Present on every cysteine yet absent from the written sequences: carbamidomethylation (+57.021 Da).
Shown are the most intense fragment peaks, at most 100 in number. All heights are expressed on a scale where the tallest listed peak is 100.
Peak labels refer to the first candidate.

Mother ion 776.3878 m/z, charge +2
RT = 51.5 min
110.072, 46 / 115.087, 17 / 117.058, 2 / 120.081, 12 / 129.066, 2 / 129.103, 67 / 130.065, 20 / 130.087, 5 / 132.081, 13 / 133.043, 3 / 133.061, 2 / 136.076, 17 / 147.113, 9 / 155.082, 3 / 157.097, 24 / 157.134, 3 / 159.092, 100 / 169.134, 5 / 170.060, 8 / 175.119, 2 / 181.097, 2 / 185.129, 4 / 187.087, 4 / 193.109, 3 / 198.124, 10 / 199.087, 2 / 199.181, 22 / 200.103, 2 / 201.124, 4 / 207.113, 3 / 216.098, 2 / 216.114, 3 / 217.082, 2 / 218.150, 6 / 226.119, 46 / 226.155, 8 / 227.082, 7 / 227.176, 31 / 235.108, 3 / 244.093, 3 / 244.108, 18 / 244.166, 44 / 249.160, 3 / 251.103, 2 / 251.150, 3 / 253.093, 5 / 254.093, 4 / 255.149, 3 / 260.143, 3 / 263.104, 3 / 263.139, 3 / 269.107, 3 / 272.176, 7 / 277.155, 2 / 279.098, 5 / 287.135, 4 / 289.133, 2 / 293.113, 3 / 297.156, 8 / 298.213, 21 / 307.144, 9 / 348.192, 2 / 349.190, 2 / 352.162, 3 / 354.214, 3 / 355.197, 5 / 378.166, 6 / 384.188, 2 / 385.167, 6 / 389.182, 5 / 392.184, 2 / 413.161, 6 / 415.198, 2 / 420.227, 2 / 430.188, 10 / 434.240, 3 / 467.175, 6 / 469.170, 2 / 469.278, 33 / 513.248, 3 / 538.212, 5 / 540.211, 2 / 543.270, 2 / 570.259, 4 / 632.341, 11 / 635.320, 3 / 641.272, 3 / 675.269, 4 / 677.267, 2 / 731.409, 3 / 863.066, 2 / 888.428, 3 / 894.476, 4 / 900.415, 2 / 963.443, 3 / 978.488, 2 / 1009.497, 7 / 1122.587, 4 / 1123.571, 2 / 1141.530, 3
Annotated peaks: y1 +K 147.11, y2 +P 244.17, y4 +PQ 469.28, y5 +Y 632.34, y6 +V 731.41, y7 +Y 894.48, y8 +D 1009.50, y9 +L 1122.59, b2 +WG 244.11, b3 +W 430.19, b4 +L 543.27, y1-H2O 129.10, y1-NH3 130.09, y2-H2O 226.16, y3-H2O 354.21, y3-NH3 355.20, a2 216.11, int(DYV) 378.17, int(YPQ) 389.18, int(LDY) 392.18, int(WLD) 415.20, Y immonium 136.08, W immonium 159.09
Sequences that fit:
  WGWLDYVYPQPK: confident
Mods: none | Monoisotopic mass: 1550.7558 Da | Matched intensity: 43% | Bonds covered: 9 of 11 | From protein: Branched-chain-amino-acid aminotransferase (ilvE, A0A191W0H2) | Protein positions: 301-312 | Protein's organism: Vibrio anguillarum | Precursor neutral mass: 1550.761 Da | Order not fixed by the main ion series: W1-G2, P9-Q10

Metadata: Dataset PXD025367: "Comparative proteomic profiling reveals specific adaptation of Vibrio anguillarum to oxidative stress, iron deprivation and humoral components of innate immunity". The biological source of the sample is Vibrio anguillarum. The proteins were cleaved with trypsin. Fragmentation was carried out by HCD, with Q Exactive as the instrument.